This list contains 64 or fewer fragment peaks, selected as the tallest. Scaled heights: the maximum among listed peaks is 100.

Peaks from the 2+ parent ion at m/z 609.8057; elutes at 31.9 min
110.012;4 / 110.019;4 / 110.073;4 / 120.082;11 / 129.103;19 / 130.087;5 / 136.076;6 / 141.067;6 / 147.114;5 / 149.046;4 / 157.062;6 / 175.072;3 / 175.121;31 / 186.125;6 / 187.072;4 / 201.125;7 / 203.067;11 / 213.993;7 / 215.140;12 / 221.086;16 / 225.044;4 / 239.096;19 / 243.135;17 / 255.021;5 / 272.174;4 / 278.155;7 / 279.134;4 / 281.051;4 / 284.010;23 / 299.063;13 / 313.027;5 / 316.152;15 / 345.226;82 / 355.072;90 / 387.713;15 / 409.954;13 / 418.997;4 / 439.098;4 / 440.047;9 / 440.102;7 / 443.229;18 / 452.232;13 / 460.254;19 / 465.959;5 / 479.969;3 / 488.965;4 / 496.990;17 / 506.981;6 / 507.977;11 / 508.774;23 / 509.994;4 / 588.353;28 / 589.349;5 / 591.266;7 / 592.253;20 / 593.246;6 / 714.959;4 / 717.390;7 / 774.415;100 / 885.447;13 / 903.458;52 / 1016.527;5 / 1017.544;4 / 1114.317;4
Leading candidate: SDIEGEKDGIR (almost certain, 99%)
PTMs: none | Molecular formula: C49H83N15O21 | Monoisotopic mass: 1217.5888 Da | Bonds covered: 8 of 10 | From protein: Hexokinase-2 (HK2, P52789) | Residues: 340-350 | Protein's organism: Homo sapiens | Neutral mass: 1217.597 Da
Interpreted peaks: 175.072 = a2 | 175.121 = y1 | 187.072 = internal-EG | 203.067 = b2 | 215.140 = internal-IE-28 | 243.135 = internal-IE | 316.152 = b3 | 345.226 = y3 | 387.713 = y7^2 | 443.229 = y4-17 | 452.232 = y8^2 | 460.254 = y4 | 508.774 = y9^2 | 588.353 = y5 | 717.390 = y6 | 774.415 = y7 | 885.447 = y8-18 | 903.458 = y8

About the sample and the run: Organism of origin: Homo sapiens. Acquired with HCD fragmentation.